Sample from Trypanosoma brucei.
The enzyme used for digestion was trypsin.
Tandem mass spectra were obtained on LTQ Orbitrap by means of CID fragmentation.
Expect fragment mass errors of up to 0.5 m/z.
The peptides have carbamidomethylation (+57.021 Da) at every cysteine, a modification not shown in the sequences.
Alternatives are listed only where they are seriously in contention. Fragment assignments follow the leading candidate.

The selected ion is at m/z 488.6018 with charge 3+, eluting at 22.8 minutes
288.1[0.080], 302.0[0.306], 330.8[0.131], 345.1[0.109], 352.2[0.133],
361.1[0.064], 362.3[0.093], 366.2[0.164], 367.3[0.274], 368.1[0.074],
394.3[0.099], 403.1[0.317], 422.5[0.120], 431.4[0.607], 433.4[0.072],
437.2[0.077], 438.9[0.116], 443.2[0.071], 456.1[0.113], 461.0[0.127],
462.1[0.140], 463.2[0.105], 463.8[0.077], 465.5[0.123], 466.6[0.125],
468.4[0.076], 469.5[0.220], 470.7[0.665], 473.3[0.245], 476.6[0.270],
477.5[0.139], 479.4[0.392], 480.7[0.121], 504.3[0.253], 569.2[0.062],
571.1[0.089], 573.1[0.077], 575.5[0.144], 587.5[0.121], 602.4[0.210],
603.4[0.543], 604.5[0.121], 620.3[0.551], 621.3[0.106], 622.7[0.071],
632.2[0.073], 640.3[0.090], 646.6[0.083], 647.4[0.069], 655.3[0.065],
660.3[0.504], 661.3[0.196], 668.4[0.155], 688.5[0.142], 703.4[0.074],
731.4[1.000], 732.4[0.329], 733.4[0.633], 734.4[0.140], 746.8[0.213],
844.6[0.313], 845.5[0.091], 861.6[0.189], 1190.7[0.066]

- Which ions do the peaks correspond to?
  y3 = 362.3, y5 = 620.3, y6 = 733.4, y6++ = 367.3, y7++ = 403.1, y8 = 861.6, y8++ = 431.4, y8+++ = 288.1, y9++ = 480.7, b3 = 433.4, b4 = 504.3, b5 = 603.4, b5++ = 302.0, b6 = 660.3, b6++ = 330.8, b7 = 731.4, b7++ = 366.2, b8 = 844.6, y4-H2O = 473.3, y5-H2O = 602.4, b5 isotope = 604.5, y5 isotope = 621.3, b6 isotope = 661.3, b7 isotope = 732.4, y6 isotope = 734.4, b8 isotope = 845.5

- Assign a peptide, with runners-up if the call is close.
  1. RFEAVGALEESKK (near certain)

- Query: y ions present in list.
  y3, y5, y6, y7, y8 and y9.

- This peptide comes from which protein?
  Trypanosoma glutamic acid/alanine-rich protein domain-containing protein (Tb05.45E22.280, Q57Z47), residues 56 to 68.

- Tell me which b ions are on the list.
  b3, b4, b5, b6, b7 and b8.

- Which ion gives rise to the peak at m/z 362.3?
  m/z 362.3 corresponds to y3, i.e. the last 3 residues (SKK), charge 1+.